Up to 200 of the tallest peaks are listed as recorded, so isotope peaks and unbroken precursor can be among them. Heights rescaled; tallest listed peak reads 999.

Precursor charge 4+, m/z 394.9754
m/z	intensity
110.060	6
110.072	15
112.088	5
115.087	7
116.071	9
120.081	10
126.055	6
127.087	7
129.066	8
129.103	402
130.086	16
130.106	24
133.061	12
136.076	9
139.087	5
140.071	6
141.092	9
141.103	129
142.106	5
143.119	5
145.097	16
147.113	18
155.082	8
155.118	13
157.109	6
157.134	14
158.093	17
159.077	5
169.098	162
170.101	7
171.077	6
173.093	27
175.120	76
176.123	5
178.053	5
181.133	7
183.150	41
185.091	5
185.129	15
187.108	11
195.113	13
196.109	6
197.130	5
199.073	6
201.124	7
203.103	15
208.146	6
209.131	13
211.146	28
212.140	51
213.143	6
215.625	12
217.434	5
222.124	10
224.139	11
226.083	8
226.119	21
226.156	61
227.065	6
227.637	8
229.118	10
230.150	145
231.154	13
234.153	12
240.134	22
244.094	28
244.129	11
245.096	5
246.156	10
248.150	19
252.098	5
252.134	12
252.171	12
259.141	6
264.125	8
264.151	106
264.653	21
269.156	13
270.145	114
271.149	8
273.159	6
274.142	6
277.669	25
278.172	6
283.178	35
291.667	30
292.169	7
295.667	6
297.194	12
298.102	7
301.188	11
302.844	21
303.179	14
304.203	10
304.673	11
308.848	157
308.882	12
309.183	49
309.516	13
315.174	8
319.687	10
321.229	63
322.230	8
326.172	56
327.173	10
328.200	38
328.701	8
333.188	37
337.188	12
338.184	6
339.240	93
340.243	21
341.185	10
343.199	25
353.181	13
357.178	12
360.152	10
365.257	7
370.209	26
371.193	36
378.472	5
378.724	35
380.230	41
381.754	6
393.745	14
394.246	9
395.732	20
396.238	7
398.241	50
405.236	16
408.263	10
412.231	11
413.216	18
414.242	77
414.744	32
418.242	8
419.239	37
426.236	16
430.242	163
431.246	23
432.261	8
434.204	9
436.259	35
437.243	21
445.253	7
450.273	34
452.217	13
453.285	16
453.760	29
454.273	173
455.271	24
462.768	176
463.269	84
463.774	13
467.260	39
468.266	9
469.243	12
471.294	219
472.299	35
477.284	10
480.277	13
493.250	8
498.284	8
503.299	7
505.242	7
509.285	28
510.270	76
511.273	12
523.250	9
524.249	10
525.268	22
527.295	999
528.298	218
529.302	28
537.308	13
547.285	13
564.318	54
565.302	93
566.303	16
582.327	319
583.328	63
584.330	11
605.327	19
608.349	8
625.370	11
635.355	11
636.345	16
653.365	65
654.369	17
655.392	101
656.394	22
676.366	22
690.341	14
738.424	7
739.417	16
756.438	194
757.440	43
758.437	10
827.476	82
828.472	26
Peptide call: KPIDQAPATKPPSAR (prob. 0.99)
Modified residues: none | Molecular formula: C69H117N21O21 | Calculated monoisotopic mass: 1575.8733 Da | Precursor error: -0.5 ppm | Bonds covered: 13 of 14 | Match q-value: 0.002 | Protein: Ribosomal protein YmL11, mitochondrial (FUG_LOCUS55406, A0A2H3FNG9) | Location: 49-63 | Species: Gibberella zeae | Measured neutral mass: 1575.872 Da
Identified fragments: 175.12 -> y1, 246.16 -> y2, 333.19 -> y3, 430.24 -> y4, 215.63 -> y4++, 527.30 -> y5, 264.15 -> y5++, 655.39 -> y6, 328.20 -> y6++, 756.44 -> y7, 378.72 -> y7++, 827.48 -> y8, 414.24 -> y8++, 462.77 -> y9++, 308.85 -> y9+++, 498.28 -> y10++, 676.37 -> y13++, 226.16 -> b2, 339.24 -> b3, 227.64 -> b4++, 582.33 -> b5, 291.67 -> b5++, 653.37 -> b6, 157.11 -> y1-H2O, 158.09 -> y1-NH3, 412.23 -> y4-H2O, 413.22 -> y4-NH3, 509.29 -> y5-H2O, 510.27 -> y5-NH3, 319.69 -> y6-NH3++, 738.42 -> y7-H2O, 739.42 -> y7-NH3, 370.21 -> y7-NH3++, 405.24 -> y8-H2O++, 453.76 -> y9-H2O++, 208.15 -> b2-H2O, 209.13 -> b2-NH3, 321.23 -> b3-H2O, 436.26 -> b4-H2O, 437.24 -> b4-NH3, 564.32 -> b5-H2O, 565.30 -> b5-NH3, 635.36 -> b6-H2O, 625.37 -> a6, 141.10 -> internal AP-CO, 145.10 -> internal AT-CO, 155.08 -> internal AT-H2O, 159.08 -> internal SA, 169.10 -> internal AP, 173.09 -> internal AT, 183.15 -> internal PI-CO, 185.09 -> internal PS, 195.11 -> internal PP, 201.12 -> internal ID-CO, 211.15 -> internal PI, 212.14 -> internal TK-H2O, 229.12 -> internal ID, 230.15 -> internal TK, 240.13 -> internal APA, 244.09 -> internal DQ, 252.13 -> internal PAT-H2O, 270.15 -> internal PAT, 283.18 -> internal ATK-H2O, 301.19 -> internal ATK, 326.17 -> internal PID, 341.19 -> internal APAT, 353.18 -> internal PPSA, 357.18 -> internal IDQ, 398.24 -> internal PATK, 525.27 -> internal PIDQA, 112.09 -> Imm-R-NH3, 142.11 -> internal AP-CO isotope, 170.10 -> internal AP isotope, 176.12 -> y1 isotope, 213.14 -> internal TK-H2O isotope, 231.15 -> internal TK isotope, 245.10 -> internal DQ isotope, 264.65 -> y5++ isotope, 271.15 -> internal PAT isotope, 292.17 -> b5++ isotope, 309.18 -> y9+++ isotope, 309.52 -> y9+++ 2nd isotope, 322.23 -> b3-H2O isotope, 327.17 -> internal PID isotope, 328.70 -> y6++ isotope, 340.24 -> b3 isotope, 414.74 -> y8++ isotope, 431.25 -> y4 isotope, 463.27 -> y9++ isotope, 463.77 -> y9++ 2nd isotope, 511.27 -> y5-NH3 isotope, 528.30 -> y5 isotope, 529.30 -> y5 2nd isotope, 566.30 -> b5-NH3 isotope, 583.33 -> b5 isotope, 584.33 -> b5 2nd isotope, 654.37 -> b6 isotope, 656.39 -> y6 isotope, 757.44 -> y7 isotope, 758.44 -> y7 2nd isotope, 828.47 -> y8 isotope

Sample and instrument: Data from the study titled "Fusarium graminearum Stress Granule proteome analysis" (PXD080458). Organism(s): Fusarium graminearum. Conditions of this sample: extract: stress granule-enriched fraction. The protease here was trypsin. Tandem mass spectra were obtained on Q Exactive.